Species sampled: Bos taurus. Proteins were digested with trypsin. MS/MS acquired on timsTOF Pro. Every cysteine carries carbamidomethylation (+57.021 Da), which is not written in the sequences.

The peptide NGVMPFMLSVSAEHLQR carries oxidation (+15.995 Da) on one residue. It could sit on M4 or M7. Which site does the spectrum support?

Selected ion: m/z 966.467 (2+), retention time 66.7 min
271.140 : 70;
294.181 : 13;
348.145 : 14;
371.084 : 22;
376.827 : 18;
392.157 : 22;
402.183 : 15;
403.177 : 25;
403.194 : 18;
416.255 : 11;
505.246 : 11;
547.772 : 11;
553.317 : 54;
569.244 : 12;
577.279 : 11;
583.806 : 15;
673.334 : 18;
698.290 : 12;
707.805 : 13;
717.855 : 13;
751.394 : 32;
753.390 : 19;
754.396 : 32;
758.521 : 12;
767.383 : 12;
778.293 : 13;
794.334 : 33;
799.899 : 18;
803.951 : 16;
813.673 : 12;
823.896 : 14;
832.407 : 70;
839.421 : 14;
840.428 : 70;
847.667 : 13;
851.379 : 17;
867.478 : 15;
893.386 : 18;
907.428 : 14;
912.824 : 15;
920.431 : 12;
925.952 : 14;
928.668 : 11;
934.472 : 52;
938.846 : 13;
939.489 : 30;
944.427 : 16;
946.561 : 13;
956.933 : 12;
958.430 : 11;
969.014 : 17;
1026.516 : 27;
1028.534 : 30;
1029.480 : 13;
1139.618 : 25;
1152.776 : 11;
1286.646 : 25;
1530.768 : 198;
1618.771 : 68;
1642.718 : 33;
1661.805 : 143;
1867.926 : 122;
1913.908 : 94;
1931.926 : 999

Answer: M7 (NGVMPFM[Oxidation]LSVSAEHLQR). M7, not M4, is consistent with b4 at 402.183, y11 at 1286.646 and y13 at 1530.768.

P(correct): 99%
Fragment annotation: 416.255 y3, 553.317 y4, 753.390 y6, 840.428 y7, 939.489 y8, 1026.516 y9, 1139.618 y10, 1286.646 y11, 1530.768 y13, 1661.805 y14, 271.140 b3, 402.183 b4, 505.246 y9-NH3++, 934.472 precursor-CH4SO++, 1931.926 precursor